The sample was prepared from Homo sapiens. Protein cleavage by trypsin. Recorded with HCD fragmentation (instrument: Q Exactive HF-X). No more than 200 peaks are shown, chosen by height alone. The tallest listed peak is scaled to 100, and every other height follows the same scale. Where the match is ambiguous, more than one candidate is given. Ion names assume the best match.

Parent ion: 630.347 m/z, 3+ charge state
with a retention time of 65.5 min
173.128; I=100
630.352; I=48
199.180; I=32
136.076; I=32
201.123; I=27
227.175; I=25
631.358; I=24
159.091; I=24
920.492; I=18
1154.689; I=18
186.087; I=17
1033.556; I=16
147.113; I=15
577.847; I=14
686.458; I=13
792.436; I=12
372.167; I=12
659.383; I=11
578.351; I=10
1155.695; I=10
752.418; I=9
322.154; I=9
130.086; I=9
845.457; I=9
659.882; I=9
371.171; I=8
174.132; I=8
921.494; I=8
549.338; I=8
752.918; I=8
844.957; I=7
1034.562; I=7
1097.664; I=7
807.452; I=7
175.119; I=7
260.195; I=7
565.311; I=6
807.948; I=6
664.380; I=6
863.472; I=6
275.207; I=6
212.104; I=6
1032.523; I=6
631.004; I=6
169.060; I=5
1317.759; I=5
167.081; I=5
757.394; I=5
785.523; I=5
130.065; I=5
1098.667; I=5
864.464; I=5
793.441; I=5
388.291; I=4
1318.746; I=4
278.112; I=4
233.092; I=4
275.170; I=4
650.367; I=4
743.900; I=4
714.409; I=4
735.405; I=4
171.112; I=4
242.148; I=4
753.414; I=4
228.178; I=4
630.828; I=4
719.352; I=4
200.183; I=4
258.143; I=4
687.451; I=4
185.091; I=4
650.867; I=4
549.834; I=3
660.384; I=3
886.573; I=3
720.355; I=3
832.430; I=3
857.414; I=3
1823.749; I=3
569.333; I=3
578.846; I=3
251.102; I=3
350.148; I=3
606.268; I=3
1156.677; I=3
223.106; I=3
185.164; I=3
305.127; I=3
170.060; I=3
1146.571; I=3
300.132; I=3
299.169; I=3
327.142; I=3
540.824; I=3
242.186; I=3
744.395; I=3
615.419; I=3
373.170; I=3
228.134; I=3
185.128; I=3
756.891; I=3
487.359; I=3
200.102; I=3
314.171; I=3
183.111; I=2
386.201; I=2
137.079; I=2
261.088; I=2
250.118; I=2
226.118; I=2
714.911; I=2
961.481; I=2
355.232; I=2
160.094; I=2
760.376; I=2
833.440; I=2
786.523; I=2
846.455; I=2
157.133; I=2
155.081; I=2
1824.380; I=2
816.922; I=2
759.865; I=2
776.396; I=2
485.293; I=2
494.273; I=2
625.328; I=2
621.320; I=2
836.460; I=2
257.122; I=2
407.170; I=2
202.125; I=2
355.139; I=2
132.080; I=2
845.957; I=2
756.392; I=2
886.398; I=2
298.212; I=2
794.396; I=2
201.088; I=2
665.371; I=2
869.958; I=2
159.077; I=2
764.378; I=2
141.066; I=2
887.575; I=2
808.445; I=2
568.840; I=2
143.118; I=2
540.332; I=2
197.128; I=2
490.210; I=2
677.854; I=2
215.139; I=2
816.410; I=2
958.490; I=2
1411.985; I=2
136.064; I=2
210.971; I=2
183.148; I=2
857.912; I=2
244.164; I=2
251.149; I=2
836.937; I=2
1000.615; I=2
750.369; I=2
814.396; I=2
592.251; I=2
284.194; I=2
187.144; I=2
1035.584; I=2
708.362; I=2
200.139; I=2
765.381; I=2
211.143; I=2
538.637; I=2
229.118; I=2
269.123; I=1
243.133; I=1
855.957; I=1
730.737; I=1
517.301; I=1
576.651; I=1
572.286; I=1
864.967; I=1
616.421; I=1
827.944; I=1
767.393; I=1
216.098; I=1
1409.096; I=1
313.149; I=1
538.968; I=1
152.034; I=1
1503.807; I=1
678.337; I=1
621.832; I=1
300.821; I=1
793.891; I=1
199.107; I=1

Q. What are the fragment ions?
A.
173.128 a2
136.076 imm(Y)
201.123 b2
159.091 imm(W)
1154.689 y11
186.087 int. GQ
147.113 y1
577.847 y11^2
686.458 y6
372.167 int. GQW
659.383 y12^2
578.351 y11^2 isotope
1155.695 y11 isotope
752.418 y13^2
322.154 int. WY-CO
130.086 y1-NH3
845.457 y15^2 isotope
659.882 y12^2 isotope
174.132 a2 isotope
549.338 y10^2
752.918 y13^2 isotope
844.957 y15^2
1097.664 y10
807.452 y14-H2O^2
807.948 y14-H2O^2 isotope
275.207 y2
212.104 int. PN
1317.759 y12
785.523 y7
1098.667 y10 isotope
388.291 y3
650.367 y12-H2O^2
743.900 y13-NH3^2
171.112 int. IG
753.414 y13^2 2nd isotope
258.143 b3
650.867 y12-H2O^2 isotope
660.384 y12^2 2nd isotope
886.573 y8
569.333 y11-NH3^2
350.148 int. WY
299.169 int. IGQ
540.824 y10-NH3^2
242.186 int. LK
744.395 y13-NH3^2 isotope
615.419 y5
373.170 int. GQW isotope
228.134 int. QV
487.359 y4
200.102 int. AQ
183.111 b2-H2O
386.201 b4
137.079 imm(Y) isotope
160.094 imm(W) isotope
786.523 y7 isotope
846.455 y15^2 3rd isotope
155.081 int. GP
407.170 int. WYG
202.125 b2 isotope
845.957 y15^2 2nd isotope
887.575 y8 isotope
808.445 y14-H2O^2 2nd isotope
568.840 y11-H2O^2
143.118 int. IG-CO
540.332 y10-H2O^2
1000.615 y9
200.139 int. QV-CO
269.123 int. GPN
572.286 b5
616.421 y5 isotope
216.098 int. NT
313.149 int. PNT

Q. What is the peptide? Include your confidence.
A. SIGQWYGPNTVAQVLKK - 0.99
Looks chimeric with: LLLGAGAVAYGVR (2+), giving y1 175.119, b2 227.175, y4 494.273, y5 565.311, y6 664.380, y8 792.436, y9 863.472, y10 920.492